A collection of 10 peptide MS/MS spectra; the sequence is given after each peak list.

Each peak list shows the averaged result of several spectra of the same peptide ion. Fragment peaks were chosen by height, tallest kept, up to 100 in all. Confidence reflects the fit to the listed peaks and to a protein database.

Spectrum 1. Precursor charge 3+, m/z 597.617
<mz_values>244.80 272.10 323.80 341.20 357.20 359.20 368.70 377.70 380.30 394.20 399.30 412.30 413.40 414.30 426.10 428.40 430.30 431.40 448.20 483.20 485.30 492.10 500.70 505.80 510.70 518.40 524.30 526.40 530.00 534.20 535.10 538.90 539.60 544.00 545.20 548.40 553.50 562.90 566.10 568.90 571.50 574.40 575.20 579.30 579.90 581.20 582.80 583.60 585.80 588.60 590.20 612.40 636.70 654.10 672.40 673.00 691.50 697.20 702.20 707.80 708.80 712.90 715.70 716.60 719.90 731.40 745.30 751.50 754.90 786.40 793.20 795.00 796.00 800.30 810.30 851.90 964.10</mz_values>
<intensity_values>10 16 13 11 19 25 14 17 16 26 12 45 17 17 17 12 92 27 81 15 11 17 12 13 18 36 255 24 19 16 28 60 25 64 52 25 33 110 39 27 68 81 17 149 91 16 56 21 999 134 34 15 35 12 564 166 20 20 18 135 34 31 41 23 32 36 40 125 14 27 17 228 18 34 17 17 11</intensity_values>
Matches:
1. DSSSAPAVPQHM(+15.99)SGYLK (very high)
Species: Schizosaccharomyces pombe
Peak labels: 538.90 y9++, 588.60 y10++, 672.40 y12++, 707.80 y13++, 751.50 y14++, 795.00 y15++, 448.20 b5, 579.30 y10-H2O++, 359.20 b4-H2O, 430.30 b5-H2O, 431.40 b5-H2O isotope

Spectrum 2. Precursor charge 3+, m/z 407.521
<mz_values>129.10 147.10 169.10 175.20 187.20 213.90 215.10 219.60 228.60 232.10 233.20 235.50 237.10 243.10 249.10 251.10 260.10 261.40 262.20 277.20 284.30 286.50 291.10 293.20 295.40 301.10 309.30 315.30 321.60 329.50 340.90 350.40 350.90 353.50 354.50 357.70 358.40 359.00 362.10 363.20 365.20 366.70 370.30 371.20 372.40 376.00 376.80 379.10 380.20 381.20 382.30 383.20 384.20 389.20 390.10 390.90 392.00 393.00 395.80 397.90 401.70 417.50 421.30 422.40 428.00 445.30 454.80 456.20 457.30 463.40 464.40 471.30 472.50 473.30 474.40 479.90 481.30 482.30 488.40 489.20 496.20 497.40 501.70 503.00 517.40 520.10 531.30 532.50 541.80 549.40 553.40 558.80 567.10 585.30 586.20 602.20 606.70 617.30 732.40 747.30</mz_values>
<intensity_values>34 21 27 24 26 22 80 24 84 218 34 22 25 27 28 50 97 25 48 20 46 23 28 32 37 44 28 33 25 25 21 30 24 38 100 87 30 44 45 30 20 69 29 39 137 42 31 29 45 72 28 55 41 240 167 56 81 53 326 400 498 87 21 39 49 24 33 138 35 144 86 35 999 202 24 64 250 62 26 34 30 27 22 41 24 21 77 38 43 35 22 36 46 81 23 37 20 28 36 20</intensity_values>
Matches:
1. C(+57.02)VQTFEGHSR (very high)
Species: Schizosaccharomyces pombe
Peak labels: 175.20 y1, 262.20 y2, 456.20 y4, 228.60 y4++, 585.30 y5, 732.40 y6, 417.50 y7++, 481.30 y8++, 354.50 y9+++, 260.10 b2, 489.20 b4, 357.70 y6-H2O++, 472.50 y8-H2O++, 232.10 a2, 401.70 prec-H2O+++, 457.30 y4 isotope, 586.20 y5 isotope

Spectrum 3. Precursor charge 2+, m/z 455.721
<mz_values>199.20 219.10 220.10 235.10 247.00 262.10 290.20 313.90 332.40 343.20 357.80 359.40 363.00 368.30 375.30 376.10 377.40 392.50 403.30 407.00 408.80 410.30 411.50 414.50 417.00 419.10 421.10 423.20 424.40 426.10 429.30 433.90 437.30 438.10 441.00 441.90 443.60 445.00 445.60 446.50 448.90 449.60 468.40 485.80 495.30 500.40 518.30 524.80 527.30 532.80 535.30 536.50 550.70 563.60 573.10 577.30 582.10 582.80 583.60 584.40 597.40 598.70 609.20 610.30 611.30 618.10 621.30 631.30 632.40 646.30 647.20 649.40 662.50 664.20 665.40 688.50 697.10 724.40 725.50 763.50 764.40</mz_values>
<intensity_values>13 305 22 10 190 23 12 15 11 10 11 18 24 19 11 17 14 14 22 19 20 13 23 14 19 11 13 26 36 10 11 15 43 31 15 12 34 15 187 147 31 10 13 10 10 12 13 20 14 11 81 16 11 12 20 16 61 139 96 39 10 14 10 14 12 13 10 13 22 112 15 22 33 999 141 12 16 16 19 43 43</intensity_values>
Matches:
1. FVEC(+57.02)LDK (very high)
Species: Schizosaccharomyces pombe
Peak labels: 262.10 y2, 535.30 y4, 664.20 y5, 763.50 y6, 247.00 b2, 649.40 b5, 764.40 b6, 646.30 y5-H2O, 219.10 a2, 647.20 y5-H2O isotope

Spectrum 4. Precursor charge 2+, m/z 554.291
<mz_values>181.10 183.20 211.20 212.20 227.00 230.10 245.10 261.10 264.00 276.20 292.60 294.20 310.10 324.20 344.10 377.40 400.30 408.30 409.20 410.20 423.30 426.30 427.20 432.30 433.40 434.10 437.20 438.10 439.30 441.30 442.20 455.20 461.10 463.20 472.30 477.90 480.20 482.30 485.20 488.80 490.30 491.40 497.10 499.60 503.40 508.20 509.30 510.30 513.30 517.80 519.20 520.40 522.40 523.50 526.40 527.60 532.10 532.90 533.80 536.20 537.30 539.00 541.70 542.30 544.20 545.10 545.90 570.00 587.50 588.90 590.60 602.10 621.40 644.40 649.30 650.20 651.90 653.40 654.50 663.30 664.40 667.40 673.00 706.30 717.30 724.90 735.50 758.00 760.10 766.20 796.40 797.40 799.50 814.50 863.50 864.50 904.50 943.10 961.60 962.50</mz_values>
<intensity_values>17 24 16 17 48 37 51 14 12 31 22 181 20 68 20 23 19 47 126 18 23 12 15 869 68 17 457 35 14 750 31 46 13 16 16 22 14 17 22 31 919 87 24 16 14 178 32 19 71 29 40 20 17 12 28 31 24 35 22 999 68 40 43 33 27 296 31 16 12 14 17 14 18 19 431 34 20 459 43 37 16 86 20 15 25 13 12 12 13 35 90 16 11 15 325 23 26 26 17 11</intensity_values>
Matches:
1. EDPIVLFM(+15.99)K (very high)
Species: Schizosaccharomyces pombe
Peak labels: 294.20 y2, 441.30 y3, 653.40 y5, 863.50 y7, 432.30 y7++, 245.10 b2, 455.20 b4, 667.40 b6, 276.20 y2-H2O, 227.00 b2-H2O, 324.20 b3-H2O, 437.20 b4-H2O, 536.20 b5-H2O, 649.30 b6-H2O, 796.40 b7-H2O, 545.10 prec-H2O++, 438.10 b4-H2O isotope, 442.20 y3 isotope, 650.20 b6-H2O isotope, 654.50 y5 isotope, 797.40 b7-H2O isotope, 864.50 y7 isotope

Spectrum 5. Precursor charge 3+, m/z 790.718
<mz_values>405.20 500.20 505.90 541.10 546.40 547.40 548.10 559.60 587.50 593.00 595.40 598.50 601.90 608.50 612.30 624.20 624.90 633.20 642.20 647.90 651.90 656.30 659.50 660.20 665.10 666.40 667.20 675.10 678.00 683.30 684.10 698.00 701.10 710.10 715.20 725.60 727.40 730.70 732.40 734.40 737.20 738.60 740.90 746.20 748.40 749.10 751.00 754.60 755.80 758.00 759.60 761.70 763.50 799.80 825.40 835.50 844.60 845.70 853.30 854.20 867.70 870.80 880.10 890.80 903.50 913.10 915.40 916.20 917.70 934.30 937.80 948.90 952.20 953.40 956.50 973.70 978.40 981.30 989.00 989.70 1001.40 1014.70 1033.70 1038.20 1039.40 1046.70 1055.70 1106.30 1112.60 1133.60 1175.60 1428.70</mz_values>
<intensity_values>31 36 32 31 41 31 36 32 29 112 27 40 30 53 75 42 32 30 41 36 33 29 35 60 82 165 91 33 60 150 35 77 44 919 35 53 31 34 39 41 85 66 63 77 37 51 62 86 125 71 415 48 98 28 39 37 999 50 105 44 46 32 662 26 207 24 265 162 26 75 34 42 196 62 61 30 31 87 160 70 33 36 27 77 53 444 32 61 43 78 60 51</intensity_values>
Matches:
1. DYDM(+15.99)AALGVSFNDRPQGSALVK (very high)
Species: Schizosaccharomyces pombe
Peak labels: 593.00 y11++, 666.40 y12++, 710.10 y13++, 759.60 y14++, 844.60 y16++, 880.10 y17++, 915.40 y18++, 989.00 y19++, 1046.70 y20++, 541.10 b4, 612.30 b5, 683.30 b6, 853.30 b8, 952.20 b9, 665.10 b6-H2O, 854.20 b8 isotope

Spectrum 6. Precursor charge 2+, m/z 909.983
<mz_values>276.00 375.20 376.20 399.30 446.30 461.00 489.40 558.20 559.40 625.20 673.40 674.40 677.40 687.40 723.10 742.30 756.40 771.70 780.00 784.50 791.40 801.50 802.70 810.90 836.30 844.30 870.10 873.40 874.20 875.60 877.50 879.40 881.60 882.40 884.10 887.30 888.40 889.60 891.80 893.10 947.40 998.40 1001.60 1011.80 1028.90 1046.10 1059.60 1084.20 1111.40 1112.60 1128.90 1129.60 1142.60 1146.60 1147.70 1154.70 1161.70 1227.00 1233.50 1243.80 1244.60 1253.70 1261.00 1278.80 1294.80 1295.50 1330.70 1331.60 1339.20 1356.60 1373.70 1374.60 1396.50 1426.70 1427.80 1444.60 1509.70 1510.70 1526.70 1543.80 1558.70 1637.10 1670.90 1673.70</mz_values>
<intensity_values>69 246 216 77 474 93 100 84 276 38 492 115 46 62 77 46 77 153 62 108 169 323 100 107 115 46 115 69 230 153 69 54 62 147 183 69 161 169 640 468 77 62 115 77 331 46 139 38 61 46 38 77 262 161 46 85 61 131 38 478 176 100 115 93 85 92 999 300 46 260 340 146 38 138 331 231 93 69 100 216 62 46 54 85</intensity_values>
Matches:
1. FLDISTNNLQNLAVEK (very high)
Species: Schizosaccharomyces pombe
Peak labels: 375.20 y3, 446.30 y4, 559.40 y5, 673.40 y6, 801.50 y7, 1142.60 y10, 1243.80 y11, 1330.70 y12, 1558.70 y14, 780.00 y14++, 376.20 b3, 489.40 b4, 677.40 b6, 791.40 b7, 1146.60 b10, 1373.70 b12, 1543.80 b14, 784.50 y7-NH3, 558.20 b5-H2O, 887.30 b8-H2O, 888.40 b8-NH3, 1001.60 b9-NH3, 1129.60 b10-NH3, 1356.60 b12-NH3, 1426.70 b13-H2O, 1427.80 b13-NH3, 1526.70 b14-NH3, 877.50 a8, 674.40 y6 isotope, 1147.70 b10 isotope, 1331.60 y12 isotope, 1374.60 b12 isotope

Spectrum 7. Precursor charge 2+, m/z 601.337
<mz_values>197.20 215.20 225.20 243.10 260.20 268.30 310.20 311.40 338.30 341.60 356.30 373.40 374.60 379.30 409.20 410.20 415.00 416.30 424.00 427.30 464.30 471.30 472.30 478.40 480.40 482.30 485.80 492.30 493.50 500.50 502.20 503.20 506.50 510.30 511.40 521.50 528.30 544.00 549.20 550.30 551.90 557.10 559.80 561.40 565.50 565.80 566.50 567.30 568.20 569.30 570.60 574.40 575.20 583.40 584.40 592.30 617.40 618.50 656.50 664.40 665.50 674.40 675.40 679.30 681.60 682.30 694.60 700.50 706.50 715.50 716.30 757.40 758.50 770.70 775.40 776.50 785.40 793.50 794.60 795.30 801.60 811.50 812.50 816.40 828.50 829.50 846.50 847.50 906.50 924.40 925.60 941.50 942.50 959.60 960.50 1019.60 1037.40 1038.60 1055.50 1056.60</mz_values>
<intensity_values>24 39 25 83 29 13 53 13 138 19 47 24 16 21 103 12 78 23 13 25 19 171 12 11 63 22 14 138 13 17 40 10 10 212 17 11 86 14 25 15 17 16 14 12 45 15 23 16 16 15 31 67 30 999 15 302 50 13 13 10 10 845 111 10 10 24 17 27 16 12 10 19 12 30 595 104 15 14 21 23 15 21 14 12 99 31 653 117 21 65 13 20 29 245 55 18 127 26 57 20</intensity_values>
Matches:
1. ELIATGDEIIK (very high)
Species: Schizosaccharomyces pombe
Peak labels: 260.20 y2, 373.40 y3, 502.20 y4, 617.40 y5, 674.40 y6, 775.40 y7, 846.50 y8, 959.60 y9, 480.40 y9++, 243.10 b2, 427.30 b4, 528.30 b5, 828.50 y8-H2O, 941.50 y9-H2O, 471.30 y9-H2O++, 225.20 b2-H2O, 338.30 b3-H2O, 409.20 b4-H2O, 510.30 b5-H2O, 682.30 b7-H2O, 811.50 b8-H2O, 924.40 b9-H2O, 1037.40 b10-H2O, 215.20 a2, 592.30 prec-H2O++, 410.20 b4-H2O isotope, 503.20 y4 isotope, 511.40 b5-H2O isotope, 618.50 y5 isotope, 675.40 y6 isotope, 776.50 y7 isotope, 812.50 b8-H2O isotope, 847.50 y8 isotope, 925.60 b9-H2O isotope, 960.50 y9 isotope, 1038.60 b10-H2O isotope

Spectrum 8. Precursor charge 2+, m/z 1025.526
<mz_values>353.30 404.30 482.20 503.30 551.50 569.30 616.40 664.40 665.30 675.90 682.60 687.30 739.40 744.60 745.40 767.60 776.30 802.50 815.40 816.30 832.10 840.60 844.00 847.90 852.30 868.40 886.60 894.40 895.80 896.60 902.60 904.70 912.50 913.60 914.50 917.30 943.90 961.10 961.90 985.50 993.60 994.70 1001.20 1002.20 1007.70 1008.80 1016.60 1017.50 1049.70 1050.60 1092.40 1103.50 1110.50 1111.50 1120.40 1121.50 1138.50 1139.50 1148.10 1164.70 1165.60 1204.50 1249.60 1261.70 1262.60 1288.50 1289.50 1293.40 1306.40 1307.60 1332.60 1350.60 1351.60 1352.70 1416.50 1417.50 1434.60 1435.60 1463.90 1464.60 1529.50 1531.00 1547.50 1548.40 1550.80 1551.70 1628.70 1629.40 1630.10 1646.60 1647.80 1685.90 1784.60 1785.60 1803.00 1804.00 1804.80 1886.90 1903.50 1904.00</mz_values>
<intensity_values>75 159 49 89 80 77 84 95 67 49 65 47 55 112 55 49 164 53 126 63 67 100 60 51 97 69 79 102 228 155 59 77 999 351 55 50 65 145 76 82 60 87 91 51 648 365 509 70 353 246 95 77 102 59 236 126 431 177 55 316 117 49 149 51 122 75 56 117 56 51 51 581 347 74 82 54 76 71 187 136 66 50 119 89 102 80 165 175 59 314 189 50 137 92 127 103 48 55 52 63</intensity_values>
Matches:
1. ELQESLGEDHPAGALVGVTK (very high)
Species: Schizosaccharomyces pombe
Peak labels: 404.30 y4, 503.30 y5, 616.40 y6, 687.30 y7, 744.60 y8, 815.40 y9, 912.50 y10, 1049.70 y11, 1164.70 y12, 1350.60 y14, 675.90 y14++, 1463.90 y15, 1550.80 y16, 776.30 y16++, 840.60 y17++, 904.70 y18++, 961.10 y19++, 886.60 b8, 1138.50 b10, 1434.60 b14, 1646.60 b16, 1803.00 b18, 1332.60 y14-H2O, 353.30 b3-H2O, 482.20 b4-H2O, 569.30 b5-H2O, 739.40 b7-H2O, 868.40 b8-H2O, 1120.40 b10-H2O, 1288.50 b12-H2O, 1628.70 b16-H2O, 1685.90 b17-H2O, 1886.90 b19-NH3, 1110.50 a10, 1016.60 prec-H2O++, 745.40 y8 isotope, 816.30 y9 isotope, 913.60 y10 isotope, 1050.60 y11 isotope, 1139.50 b10 isotope, 1165.60 y12 isotope, 1351.60 y14 isotope, 1435.60 b14 isotope, 1551.70 y16 isotope, 1804.00 b18 isotope

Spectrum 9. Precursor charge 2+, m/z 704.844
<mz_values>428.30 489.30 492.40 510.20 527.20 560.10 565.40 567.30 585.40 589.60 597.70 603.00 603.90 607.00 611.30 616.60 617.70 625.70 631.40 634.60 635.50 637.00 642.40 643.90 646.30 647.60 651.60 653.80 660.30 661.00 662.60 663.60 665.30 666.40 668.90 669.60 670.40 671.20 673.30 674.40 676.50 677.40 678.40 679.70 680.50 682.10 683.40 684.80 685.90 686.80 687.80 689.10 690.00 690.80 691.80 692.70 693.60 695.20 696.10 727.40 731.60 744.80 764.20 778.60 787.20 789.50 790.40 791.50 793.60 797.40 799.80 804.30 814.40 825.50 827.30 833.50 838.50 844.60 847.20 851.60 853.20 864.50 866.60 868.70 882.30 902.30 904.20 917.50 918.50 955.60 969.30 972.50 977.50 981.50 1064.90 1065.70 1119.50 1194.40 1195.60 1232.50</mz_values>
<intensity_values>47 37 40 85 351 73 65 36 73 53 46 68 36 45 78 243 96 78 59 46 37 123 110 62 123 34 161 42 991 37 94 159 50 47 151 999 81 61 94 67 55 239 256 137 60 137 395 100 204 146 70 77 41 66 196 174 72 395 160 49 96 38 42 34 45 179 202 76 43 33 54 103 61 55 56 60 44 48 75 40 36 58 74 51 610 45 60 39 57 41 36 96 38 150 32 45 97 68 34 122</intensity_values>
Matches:
1. ANELVGM(+15.99)LQM(+15.99)LSA (very high)
Species: Schizosaccharomyces pombe
Peak labels: 678.40 y6, 882.30 y8, 981.50 y9, 527.20 b5, 972.50 b9, 1119.50 b10, 1232.50 b11, 510.20 b5-NH3, 567.30 b6-NH3, 827.30 b8-NH3

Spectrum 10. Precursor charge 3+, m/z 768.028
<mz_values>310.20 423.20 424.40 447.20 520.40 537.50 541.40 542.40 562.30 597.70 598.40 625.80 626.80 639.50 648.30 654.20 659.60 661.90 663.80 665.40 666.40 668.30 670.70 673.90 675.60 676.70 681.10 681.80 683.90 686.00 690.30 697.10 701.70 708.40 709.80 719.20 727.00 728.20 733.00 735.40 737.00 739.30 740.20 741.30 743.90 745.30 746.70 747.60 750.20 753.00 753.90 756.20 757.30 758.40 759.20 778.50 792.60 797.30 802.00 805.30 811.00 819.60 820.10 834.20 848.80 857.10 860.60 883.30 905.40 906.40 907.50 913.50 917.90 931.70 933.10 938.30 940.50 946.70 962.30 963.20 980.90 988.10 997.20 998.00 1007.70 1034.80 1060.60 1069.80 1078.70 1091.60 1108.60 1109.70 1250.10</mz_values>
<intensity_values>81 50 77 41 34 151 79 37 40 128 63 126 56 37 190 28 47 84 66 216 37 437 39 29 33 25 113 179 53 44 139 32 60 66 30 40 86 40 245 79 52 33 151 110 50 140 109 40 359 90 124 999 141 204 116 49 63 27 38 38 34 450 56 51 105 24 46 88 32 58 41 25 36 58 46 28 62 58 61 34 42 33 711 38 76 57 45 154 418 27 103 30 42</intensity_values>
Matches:
1. AEGNSELM(+15.99)M(+15.99)QATTQIQNLYK (high)
Species: Schizosaccharomyces pombe
Peak labels: 310.20 y2, 537.50 y4, 665.40 y5, 778.50 y6, 1007.70 y8, 1108.60 y9, 597.70 b11++, 819.60 b15++, 997.20 b18++, 1078.70 b19++, 753.90 b14-H2O++, 1069.80 b19-H2O++, 648.30 b12++ or y5-NH3, 666.40 y5 isotope, 1109.70 y9 isotope

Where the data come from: The sample was taken from Schizosaccharomyces pombe. Peptide fragmentation: CID. Fragments were measured at unit resolution, so match them within 0.5 m/z.